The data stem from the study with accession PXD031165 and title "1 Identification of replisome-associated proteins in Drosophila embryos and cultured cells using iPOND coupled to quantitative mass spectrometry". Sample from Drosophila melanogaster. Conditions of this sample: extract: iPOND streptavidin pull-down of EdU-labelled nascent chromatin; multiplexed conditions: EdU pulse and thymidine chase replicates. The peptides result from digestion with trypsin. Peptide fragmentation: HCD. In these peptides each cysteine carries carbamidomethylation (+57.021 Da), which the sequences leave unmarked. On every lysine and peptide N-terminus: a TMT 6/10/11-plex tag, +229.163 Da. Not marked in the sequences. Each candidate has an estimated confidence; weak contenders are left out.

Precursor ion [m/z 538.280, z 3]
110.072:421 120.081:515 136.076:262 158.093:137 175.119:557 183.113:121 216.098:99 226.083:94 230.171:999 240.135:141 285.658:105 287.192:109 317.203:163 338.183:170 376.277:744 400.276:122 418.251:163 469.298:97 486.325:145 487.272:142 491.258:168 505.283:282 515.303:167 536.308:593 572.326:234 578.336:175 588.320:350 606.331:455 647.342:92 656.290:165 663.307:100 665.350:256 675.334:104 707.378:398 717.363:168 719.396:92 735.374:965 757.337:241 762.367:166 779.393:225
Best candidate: STSTEVNECK
Posterior probability: 0.99
Elemental formula: C60[13C]8H115N15[15N]2O25S
Calculated monoisotopic mass: 1611.8180 Da
Neutral mass: 1611.818 Da
Identified fragments:
- 376.277: y1
- 536.308: y2
- 665.350: y3
- 779.393: y4
- 317.203: b1
- 418.251: b2
- 505.283: b3
- 606.331: b4
- 735.374: b5
- 647.342: y3-18
- 762.367: y4-17
- 487.272: b3-18
- 588.320: b4-18
- 717.363: b5-18
- 578.336: a4
- 707.378: a5
- 230.171: whole tag